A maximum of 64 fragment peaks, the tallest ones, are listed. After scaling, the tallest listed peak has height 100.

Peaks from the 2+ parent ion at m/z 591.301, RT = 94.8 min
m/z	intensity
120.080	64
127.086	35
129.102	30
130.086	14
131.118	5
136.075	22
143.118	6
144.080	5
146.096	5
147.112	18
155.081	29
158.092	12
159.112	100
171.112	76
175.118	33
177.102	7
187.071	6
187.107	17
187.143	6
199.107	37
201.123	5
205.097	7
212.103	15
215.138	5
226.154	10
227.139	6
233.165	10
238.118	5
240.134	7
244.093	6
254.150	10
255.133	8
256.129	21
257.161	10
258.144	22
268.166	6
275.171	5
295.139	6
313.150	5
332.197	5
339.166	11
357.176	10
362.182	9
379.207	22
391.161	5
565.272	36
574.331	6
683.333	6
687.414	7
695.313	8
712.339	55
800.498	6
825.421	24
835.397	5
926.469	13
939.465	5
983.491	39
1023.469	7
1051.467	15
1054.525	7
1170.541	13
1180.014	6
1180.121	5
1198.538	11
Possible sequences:
  [+26.0157]-TAGTLFGEGFR (0.75)
Labelled peaks:
F immonium: 120.080
y1-NH3: 158.092
a2: 171.112
y1: 175.118
internal-FG-CO: 177.102
internal-GE: 187.071
internal-TL-CO: 187.143
b2: 199.107
internal-FG: 205.097
internal-TL: 215.138
b3-H2O: 238.118
internal-GEG: 244.093
b3: 256.129
b4-H2O: 339.166
b4: 357.176
y3-NH3: 362.182
y3: 379.207
internal-FGEG: 391.161
y5: 565.272
y6-NH3: 695.313
y6: 712.339
y7: 825.421
y8: 926.469
y9: 983.491
y10: 1054.525

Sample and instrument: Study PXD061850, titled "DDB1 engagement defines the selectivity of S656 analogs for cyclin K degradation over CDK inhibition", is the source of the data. The sample was prepared from Homo sapiens. Recorded for this sample: strain: OCI-AML5; material: cells. Digest: trypsin. Tandem mass spectra were obtained on Q Exactive HF by means of HCD fragmentation.